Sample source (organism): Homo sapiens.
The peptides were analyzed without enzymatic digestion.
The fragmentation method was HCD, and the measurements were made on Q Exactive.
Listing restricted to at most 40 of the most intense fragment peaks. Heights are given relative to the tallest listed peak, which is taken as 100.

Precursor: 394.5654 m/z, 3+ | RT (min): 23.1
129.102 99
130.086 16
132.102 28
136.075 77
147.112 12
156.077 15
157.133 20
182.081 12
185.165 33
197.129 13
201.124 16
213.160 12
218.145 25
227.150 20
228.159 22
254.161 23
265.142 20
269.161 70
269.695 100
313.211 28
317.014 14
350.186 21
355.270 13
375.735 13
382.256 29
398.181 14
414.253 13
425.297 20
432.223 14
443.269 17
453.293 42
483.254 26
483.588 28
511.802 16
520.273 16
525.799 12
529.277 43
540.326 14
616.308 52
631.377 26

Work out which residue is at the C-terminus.
Leucine or isoleucine, symbol L/I.

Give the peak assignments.
132.10 [y1 +L] | 269.16 [y2 +H] | 432.22 [y3 +Y] | 529.28 [y4 +P] | 265.14 [y4^2+] | 616.31 [y5 +S] | 254.16 [b2 +RP] | 382.26 [b3 +K] | 453.29 [b4 +A] | 227.15 [b4^2+] | 375.74 [b7^2+ +ISP] | 525.80 [b9^2+ +YH] | 218.15 [b4-H2O^2+] | 425.30 [a4] | 201.12 [internal IS] | 398.18 [internal PYH] | 136.08 [imm. Y]

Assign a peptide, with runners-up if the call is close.
1. RPKAISPYHL [confident]

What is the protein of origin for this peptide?
Nucleotidyltransferase MB21D2 (MB21D2, Q8IYB1), residues 323 to 332.

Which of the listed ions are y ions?
y1, y2, y3, y4 and y5.